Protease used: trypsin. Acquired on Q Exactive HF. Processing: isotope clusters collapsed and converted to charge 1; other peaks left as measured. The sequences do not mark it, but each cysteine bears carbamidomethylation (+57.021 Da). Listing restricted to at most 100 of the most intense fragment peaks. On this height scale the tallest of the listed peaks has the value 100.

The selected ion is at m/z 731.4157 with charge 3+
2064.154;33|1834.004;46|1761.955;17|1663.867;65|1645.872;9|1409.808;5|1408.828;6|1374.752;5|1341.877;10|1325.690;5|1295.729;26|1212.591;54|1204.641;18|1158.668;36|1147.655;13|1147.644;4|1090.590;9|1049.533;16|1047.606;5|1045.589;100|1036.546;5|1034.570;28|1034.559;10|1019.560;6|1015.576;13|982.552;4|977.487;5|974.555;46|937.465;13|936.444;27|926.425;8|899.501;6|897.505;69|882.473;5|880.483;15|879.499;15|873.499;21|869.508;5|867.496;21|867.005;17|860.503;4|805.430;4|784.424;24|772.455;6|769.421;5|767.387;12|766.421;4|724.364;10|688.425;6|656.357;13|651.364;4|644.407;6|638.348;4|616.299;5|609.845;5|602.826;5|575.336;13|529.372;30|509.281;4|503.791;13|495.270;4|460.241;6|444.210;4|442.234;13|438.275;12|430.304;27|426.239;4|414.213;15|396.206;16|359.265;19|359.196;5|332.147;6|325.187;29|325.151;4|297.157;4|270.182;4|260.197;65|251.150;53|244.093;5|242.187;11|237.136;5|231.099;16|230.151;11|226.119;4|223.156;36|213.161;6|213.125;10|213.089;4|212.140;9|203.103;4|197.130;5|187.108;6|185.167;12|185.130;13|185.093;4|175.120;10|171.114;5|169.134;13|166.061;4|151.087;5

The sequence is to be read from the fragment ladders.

The 3+ precursor at m/z 731.4157 corresponds to a neutral mass of 2191.225 Da.

y series | from C-terminus | start H2O + H+ (19.018):
y2 260.197: +241.179 = maybe K + L/I; order not shown
y3 359.265: +99.068 = V
y4 430.304: +71.039 = A
y5 529.372: +99.068 = V
y6 644.407: +115.035 = D
y7 772.455: +128.048 = Q
y8 873.499: +101.044 = T
y9 974.555: +101.056 = T
y10 1045.589: +71.034 = A
y11 1158.668: +113.079 = L/I
y12 1295.729: +137.061 = H
y13 1408.828: +113.099 = L/I
y ion 2064.154: +655.326 = residues not identified by this step
From the final y ion to the whole peptide (MH+): 128.08 = K

The b ions, taken from the N-terminus, build up from a proton (1.007):
b2 230.151: +229.144 = maybe K + T; order not shown
b3 359.196: +129.045 = E
b4 460.241: +101.045 = T
b6 656.357: +196.116 = maybe P + V; order not shown
b7 784.424: +128.067 = Q
b8 897.505: +113.081 = L/I
b9 1034.559: +137.054 = H
b10 1147.644: +113.085 = L/I
b ion 1663.867: +516.223 = residues not identified by this step

Between the cleavages of b 230.151 and y 2064.154, by the precursor mass: 101.07 = T

The steps fix KTET(196.116 Da)QLHLATTQDVAV(241.179 Da), where a mass stands for residues that they leave open. L stands for leucine or isoleucine, which have the same mass.

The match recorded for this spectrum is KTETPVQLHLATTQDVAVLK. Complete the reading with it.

- PV: calculated 196.121, observed 196.116
- LK: calculated 241.179, observed 241.179
The whole peptide comes to 2191.221 Da, against 2191.225 measured.

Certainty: firm, 99%
Fragment ions: 1045.589: y_10; 897.505: b_8; 260.197: y_2; 1663.867: b_15; 251.150: int(LH); 1834.004: b_17; 974.555: y_9; 223.156: int(LH-CO); 1158.668: y_11; 2064.154: y_19; 529.372: y_5; 325.187: int(PVQ); 430.304: y_4; 1295.729: y_12; 784.424: b_7; 873.499: y_8; 359.265: y_3; 867.005: y_16 2+; 231.099: int(TE); 879.499: b_8-H2O; 880.483: b_8-NH3; 442.234: b_4-H2O; 656.357: b_6; 185.130: int(LA); 169.134: int(PV-CO); 185.167: int(VL-CO); 767.387: b_7-NH3; 438.275: int(PVQL); 230.151: b_2; 242.187: y_2-H2O; 213.125: b_2-NH3; 1034.559: b_9; 1645.872: b_15-H2O; 212.140: b_2-H2O; 332.147: int(TET); 644.407: y_6; 1408.828: y_13; 460.241: b_4; 772.455: y_7; 213.161: int(VL); 244.093: int(QD); 171.114: int(VA); 359.196: b_3; 869.508: a_8; 197.130: int(PV); 609.845: b_11 2+; 203.103: int(TT); 270.182: int(VAV); 651.364: b_12-H2O 2+; 213.089: int(TE-H2O); 638.348: b_6-H2O; 766.421: b_7-H2O; 444.210: int(TQDV); 509.281: b_9-NH3 2+; 1147.644: b_10; 185.093: int(TT-H2O)